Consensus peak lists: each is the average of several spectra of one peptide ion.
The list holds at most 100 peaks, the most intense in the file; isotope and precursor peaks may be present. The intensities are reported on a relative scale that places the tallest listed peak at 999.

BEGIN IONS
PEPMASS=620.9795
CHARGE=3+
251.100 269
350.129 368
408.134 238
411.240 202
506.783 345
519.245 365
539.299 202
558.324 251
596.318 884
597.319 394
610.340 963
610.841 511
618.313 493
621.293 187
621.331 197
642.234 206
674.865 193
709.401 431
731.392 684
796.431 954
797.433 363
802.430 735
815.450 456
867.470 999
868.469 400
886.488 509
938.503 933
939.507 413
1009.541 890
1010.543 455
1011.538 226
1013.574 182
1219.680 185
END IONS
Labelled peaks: b3 = 350.129, int(DYE) = 408.134, y3 = 411.240, y4 = 539.299, y5 = 596.318, y5 iso1 = 597.319, y12++ = 610.340, y12++ iso1 = 610.841, b5 = 642.234, y13++ = 674.865, y6 = 709.401, y7 = 796.431, y7 iso1 = 797.433, y8 = 867.470, y8 iso1 = 868.469, y9 = 938.503, y9 iso1 = 939.507, y10 = 1009.541, y10 iso1 = 1010.543, y10 iso2 = 1011.538, y12 = 1219.680
Proposed sequence: SFDYEPLAAASIGQVHR
Posterior probability: 99%
PTMs: none
Molecular formula: C83H125N23O26
Calculated monoisotopic mass: 1859.9166 Da
Intensity explained: 69%
Backbone bonds with an ion: 11 of 16

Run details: Derived from Zea mays. Peptide fragmentation: CID.